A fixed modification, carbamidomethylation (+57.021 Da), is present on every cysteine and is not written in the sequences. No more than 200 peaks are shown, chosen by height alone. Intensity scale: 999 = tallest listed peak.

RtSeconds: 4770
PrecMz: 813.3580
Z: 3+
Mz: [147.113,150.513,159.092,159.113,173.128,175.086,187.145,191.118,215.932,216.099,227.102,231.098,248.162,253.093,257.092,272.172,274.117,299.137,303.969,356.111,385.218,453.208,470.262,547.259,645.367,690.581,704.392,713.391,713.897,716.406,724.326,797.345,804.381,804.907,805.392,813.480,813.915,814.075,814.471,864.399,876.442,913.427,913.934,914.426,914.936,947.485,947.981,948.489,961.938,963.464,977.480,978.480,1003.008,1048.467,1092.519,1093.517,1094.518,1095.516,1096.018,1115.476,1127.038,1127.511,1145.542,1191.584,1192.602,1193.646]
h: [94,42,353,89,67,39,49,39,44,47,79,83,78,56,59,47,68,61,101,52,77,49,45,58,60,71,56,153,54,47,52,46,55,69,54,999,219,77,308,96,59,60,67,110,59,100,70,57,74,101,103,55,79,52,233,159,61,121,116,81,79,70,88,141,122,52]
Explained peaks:
y1+: 147.113
y2+: 248.162
y3+: 385.218
y5+: 645.367
y6+: 716.406
y7+: 876.442
y8+: 977.480
y9+: 1092.519
y10+: 1191.584
b2+: 274.117
imm W: 159.092
y8+ isotope: 978.480
y9+ isotope: 1093.517
y9+ 2nd isotope: 1094.518
Interpretation: WSDQEDDEELVDTCAFLHTK [0.90]
Modified residues: only the fixed ones; Mass error: +5.8 ppm; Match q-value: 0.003; Species: Bos taurus; Observed mass: 2437.052 Da

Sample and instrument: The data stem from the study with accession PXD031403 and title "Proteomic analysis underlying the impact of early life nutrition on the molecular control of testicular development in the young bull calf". Source species: Bos taurus. Digestion protease: trypsin. Acquisition details: instrument Q Exactive, fragmentation HCD.